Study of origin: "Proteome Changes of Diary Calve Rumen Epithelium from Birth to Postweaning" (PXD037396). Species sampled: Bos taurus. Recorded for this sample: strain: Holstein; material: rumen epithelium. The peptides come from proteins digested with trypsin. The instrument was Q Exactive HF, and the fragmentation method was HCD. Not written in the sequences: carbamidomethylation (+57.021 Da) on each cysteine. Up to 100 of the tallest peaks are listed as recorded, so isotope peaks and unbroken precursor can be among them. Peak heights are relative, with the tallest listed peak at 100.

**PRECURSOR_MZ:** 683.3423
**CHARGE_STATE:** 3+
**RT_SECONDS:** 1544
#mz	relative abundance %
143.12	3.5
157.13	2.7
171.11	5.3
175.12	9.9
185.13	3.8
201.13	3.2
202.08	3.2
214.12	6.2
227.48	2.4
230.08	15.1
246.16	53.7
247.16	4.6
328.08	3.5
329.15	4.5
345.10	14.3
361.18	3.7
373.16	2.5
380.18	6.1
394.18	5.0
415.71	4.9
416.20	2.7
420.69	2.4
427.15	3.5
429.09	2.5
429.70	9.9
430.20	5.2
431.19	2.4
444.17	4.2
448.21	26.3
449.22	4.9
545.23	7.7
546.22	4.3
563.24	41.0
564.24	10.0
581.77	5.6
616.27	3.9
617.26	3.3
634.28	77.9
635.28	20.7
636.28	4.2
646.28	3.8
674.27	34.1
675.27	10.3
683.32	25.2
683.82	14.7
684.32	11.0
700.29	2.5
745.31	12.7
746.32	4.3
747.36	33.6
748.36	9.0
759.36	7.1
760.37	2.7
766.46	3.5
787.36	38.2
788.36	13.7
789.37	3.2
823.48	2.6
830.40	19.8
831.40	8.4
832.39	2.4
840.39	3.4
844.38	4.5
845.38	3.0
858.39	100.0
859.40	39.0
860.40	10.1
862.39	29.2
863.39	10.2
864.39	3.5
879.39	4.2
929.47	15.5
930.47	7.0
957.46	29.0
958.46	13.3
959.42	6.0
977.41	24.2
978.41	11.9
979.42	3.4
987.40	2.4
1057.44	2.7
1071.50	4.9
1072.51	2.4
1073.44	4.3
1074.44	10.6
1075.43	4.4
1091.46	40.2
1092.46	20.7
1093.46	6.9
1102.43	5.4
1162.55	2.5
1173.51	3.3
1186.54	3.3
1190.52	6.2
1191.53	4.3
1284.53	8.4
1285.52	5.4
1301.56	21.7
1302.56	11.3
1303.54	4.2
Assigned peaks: no ion series assigned
What it could be: none found
Precursor neutral mass: 2047.005 Da